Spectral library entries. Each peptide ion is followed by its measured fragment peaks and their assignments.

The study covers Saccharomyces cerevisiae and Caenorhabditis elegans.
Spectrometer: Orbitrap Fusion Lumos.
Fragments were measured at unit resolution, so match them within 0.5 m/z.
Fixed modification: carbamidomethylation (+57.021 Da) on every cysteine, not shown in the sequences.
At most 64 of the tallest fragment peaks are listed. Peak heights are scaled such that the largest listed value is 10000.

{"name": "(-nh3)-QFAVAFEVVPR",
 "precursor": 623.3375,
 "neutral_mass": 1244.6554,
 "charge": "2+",
 "ions": [[120.18,1270,"Imm-F"],[143.04,1069],[147.10,1191],[154.96,1076],[157.03,938],[171.03,925],[173.15,1814],[175.10,1577,"y_1"],[181.14,939],[183.07,1399],[185.13,909],[191.08,876],[199.18,767],[201.21,748],[211.17,1060],[217.15,2124],[219.14,1219],[245.17,3694],[249.10,828],[255.09,2135],[256.15,925],[259.12,1038,"b_2"],[268.99,781],[272.13,3140,"y_2"],[277.20,1186],[280.18,2271],[288.06,1085],[297.03,1240],[302.17,1737,"a_3"],[314.18,1001],[330.18,3123,"b_3"],[344.23,1136],[347.19,1017],[348.17,1050],[353.03,806],[368.18,1080],[371.22,1234,"y_3"],[375.24,812],[399.25,1030],[401.27,2795,"a_4"],[402.06,707],[429.21,3096,"b_4"],[429.98,777],[447.33,959],[470.41,1802,"y_4"],[481.03,692],[500.24,1588,"b_5"],[512.29,807],[524.39,884],[526.23,731],[595.25,720],[599.36,3462,"y_5"],[600.48,900,"y_5 13C"],[689.39,837],[746.44,5947,"y_6"],[747.50,1602,"y_6 13C"],[807.42,775],[817.47,10000,"y_7"],[818.48,2412,"y_7 13C"],[867.44,959],[868.41,688],[916.53,1208,"y_8"],[1025.67,717],[1026.60,1139]]}
P(correct): 0.99